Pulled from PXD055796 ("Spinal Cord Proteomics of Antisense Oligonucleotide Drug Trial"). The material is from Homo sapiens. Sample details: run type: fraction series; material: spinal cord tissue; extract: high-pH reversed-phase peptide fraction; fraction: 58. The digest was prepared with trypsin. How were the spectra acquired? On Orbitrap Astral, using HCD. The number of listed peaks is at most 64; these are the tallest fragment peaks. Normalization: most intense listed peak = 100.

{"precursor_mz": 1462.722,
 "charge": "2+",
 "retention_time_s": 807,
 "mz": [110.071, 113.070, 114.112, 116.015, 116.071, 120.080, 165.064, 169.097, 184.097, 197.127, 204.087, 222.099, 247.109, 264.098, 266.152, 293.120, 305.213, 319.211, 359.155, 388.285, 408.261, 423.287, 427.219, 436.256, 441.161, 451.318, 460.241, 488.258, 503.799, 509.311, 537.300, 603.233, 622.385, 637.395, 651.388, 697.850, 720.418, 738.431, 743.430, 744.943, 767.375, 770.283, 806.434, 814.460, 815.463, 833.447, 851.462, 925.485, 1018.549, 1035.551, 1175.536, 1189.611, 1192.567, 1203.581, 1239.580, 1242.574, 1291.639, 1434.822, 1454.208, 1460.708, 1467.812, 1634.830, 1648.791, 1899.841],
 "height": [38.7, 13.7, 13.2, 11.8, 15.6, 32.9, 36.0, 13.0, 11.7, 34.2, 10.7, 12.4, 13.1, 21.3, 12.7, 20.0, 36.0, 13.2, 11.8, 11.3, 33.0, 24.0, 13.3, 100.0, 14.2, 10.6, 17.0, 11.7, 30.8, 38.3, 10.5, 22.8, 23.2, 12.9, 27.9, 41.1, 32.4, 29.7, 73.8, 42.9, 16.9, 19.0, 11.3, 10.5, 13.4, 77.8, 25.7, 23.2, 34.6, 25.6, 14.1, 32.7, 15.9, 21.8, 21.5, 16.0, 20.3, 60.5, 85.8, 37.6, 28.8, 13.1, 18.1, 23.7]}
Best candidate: [TMTpro]-MTLSNPSELDELMSEEAYEK[TMTpro]
Certainty: strong
Other contenders: none
Peak identities: 436.256 = b1 | 1454.208 = prec-NH3²⁺ | 833.447 = b5-H2O | 743.430 = y3 | 509.311 = a2 | 305.213 = intact tag | 408.261 = a1 | 851.462 = b5 | 1035.551 = b7 | 622.385 = a3 | 925.485 = y5-H2O | 427.219 = PSEL internal | 1634.830 = b12 | 451.318 = y1 | 814.460 = y4 | 537.300 = b2